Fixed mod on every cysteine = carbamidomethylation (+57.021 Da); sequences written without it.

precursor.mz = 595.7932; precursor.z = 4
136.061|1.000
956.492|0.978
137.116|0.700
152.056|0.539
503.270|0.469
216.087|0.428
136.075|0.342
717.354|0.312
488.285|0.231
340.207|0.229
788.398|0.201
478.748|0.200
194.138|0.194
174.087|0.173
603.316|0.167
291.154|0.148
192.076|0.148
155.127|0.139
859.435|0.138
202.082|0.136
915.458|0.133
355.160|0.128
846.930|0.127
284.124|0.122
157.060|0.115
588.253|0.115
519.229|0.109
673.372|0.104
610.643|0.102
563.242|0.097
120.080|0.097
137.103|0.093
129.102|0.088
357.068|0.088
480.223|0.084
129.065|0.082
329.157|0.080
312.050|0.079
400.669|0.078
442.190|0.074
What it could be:
1. NSSYVHGGLDSNGK[Label:13C(6)15N(2)]PADAVYGQK[Label:13C(6)15N(2)]	secure
Formula: C89[13C]12H154N26[15N]4O36
Calculated mass: 2379.1426 Da
Intensity explained: 48%
Source protein: Ras GTPase-activating protein-binding protein 1 (G3BP1, Q13283)
Taxon: Homo sapiens
Peak identities:
136.075: imm Y
137.116: y1-18
155.127: y1
174.087: a2
202.082: b2
284.124: int(PAD)
340.207: y3
355.160: int(PADA)
478.748: y9^2
503.270: y4
610.643: y18^3
673.372: y6
788.398: y7
846.930: y17^2
859.435: y8
956.492: y9

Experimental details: Sample origin: Homo sapiens. Mass spectrometer: Orbitrap Fusion.